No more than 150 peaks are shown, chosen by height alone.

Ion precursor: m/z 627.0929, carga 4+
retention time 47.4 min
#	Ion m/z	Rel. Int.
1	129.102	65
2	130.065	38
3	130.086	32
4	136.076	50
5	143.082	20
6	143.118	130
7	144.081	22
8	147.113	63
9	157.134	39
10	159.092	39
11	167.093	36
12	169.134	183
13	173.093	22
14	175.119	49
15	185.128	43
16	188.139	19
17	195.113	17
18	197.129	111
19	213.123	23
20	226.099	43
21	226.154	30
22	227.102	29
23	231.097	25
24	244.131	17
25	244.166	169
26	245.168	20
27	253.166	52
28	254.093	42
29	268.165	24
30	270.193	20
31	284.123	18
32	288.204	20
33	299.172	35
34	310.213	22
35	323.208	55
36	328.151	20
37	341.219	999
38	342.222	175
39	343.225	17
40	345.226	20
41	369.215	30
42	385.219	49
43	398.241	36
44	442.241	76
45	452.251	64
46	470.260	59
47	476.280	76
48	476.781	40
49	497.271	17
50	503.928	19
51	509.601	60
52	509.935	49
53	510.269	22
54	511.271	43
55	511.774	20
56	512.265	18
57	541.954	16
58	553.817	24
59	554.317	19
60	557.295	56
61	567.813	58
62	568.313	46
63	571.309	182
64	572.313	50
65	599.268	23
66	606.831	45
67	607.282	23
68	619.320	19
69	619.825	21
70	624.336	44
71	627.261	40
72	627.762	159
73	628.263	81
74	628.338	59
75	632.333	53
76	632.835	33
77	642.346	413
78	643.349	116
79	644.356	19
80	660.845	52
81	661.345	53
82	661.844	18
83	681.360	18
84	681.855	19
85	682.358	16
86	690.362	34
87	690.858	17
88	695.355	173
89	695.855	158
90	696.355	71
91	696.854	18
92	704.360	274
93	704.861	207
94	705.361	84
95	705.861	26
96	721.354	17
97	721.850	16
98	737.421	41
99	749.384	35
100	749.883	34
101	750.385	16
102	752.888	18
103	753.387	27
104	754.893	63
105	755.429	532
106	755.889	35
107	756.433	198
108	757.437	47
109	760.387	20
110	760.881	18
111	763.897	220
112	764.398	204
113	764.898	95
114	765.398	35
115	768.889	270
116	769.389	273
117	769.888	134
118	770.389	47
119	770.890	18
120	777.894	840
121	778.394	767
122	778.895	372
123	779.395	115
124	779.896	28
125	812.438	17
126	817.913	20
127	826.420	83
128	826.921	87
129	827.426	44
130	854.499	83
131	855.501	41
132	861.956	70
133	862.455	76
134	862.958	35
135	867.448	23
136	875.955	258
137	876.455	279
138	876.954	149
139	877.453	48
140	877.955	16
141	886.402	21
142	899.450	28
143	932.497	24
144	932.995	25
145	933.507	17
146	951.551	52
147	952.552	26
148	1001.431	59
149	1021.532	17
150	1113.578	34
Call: LRD(+57.02)KQWHLEGSFPVLATEPPK (doubtful, 25%); or LRDK(+57.02)QWHLEGSFPVLATEPPK (doubtful, 20%); or LRDKQWH(+57.02)LEGSFPVLATEPPK (doubtful, 15%)
These differ only in where the modification sits.
Explained peaks, assuming the first:
y1: 147.113
y2: 244.166
y3: 341.219
y4: 470.260
y5: 571.309
y6: 642.346
y7: 755.429
y8: 854.499
y9: 951.551
y9++: 476.280
b2: 270.193
b3: 442.241
b7: 1021.532
b7++: 511.271
b8++: 567.813
b9++: 632.333
b10++: 660.845
b11++: 704.360
b12++: 777.894
b13++: 826.420
b14++: 875.955
b15++: 932.497
y1-H2O: 129.102
y1-NH3: 130.086
y2-H2O: 226.154
y3-H2O: 323.208
y4-H2O: 452.251
y6-H2O: 624.336
y7-H2O: 737.421
y7-H2O++: 369.215
b2-NH3: 253.166
b6-NH3: 867.448
b11-H2O++: 695.355
b12-H2O++: 768.889
b13-NH3++: 817.913
internal-LA-CO: 157.134
internal-PV-CO: 169.134
internal-AT: 173.093
internal-LA: 185.128
internal-PP: 195.113
internal-PV: 197.129
internal-EP: 227.102
internal-TE: 231.097
internal-PVL: 310.213
internal-TEP: 328.151
immonium W: 159.092
y2 M+1: 245.168
y3 M+1: 342.222
y3 M+2: 343.225
y9++ M+1: 476.781
b7++ M+1: 511.774
b8++ M+1: 568.313
y5 M+1: 572.313
b9++ M+1: 632.835
y6 M+1: 643.349
y6 M+2: 644.356
b10++ M+1: 661.345
b10++ M+2: 661.844
b11-H2O++ M+1: 695.855
b11-H2O++ M+2: 696.355
b11-H2O++ M+3: 696.854
b11++ M+1: 704.861
b11++ M+2: 705.361
b11++ M+3: 705.861
y7 M+1: 756.433
y7 M+2: 757.437
b12-H2O++ M+1: 769.389
b12-H2O++ M+2: 769.888
b12-H2O++ M+3: 770.389
b12++ M+1: 778.394
b12++ M+2: 778.895
b12++ M+3: 779.395
b13++ M+1: 826.921
b13++ M+2: 827.426
y8 M+1: 855.501
b14++ M+1: 876.455
b14++ M+2: 876.954
b14++ M+3: 877.453
b15++ M+1: 932.995
y9 M+1: 952.552

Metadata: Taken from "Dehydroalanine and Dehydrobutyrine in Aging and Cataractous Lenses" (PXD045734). Species sampled: Homo sapiens. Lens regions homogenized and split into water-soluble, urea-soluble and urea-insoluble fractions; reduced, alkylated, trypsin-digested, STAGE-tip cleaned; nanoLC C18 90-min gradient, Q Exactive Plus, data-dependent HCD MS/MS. Experimental condition: material: lens fiber cells; extract: urea-insoluble fraction; lens region: inner nucleus. Enzymatic digestion was performed using trypsin. Acquired with HCD fragmentation.